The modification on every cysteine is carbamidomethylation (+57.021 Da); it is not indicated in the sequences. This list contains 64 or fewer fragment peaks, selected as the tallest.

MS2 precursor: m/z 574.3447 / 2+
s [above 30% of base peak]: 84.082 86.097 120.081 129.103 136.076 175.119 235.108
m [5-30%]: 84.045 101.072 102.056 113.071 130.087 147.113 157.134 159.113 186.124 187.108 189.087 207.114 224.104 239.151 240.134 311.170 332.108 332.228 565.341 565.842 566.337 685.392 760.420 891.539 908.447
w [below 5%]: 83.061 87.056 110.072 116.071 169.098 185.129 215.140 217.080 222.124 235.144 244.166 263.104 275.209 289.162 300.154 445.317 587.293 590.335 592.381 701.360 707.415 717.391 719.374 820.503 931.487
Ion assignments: 84.045 = Imm-Q-NH3 | 84.082 = Imm-K-NH3 | 86.097 = Imm-L/I | 101.072 = a1 | 120.081 = Imm-F | 129.103 = y1-H2O | 130.087 = y1-NH3 | 147.113 = y1 | 239.151 = b2-H2O | 240.134 = b2-NH3 | 275.209 = y2 | 311.170 = b3-NH3 | 332.228 = y3 | 445.317 = y4 | 565.341 = precursor-H2O++ | 565.842 = precursor-NH3++ | 592.381 = y5 | 707.415 = y6 | 820.503 = y7 | 891.539 = y8
Best hit: QKALDFIGKK
Probability correct: 99%
PTMs: none; Formula: C53H90N14O14; Theoretical neutral mass: 1146.6761 Da; Error: -1.1 ppm; Bonds covered: 8 of 9; Protein: Heat shock protein (LMXM_18_1370, E9ARS1); Position in protein: 702-711; Organism: Leishmania mexicana; Stretches of unproven order: Q1-K2

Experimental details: The specimen is from Leishmania mexicana MHOM/GT/2001/U1103. Recorded for this sample: run type: fraction series; time: promastigote stage; material: deflagellated cell bodies; extract: detergent-soluble (1% octylglucoside supernatant); fraction: gel slice 3. Digestion of the proteins employed trypsin. Data acquired on Q Exactive.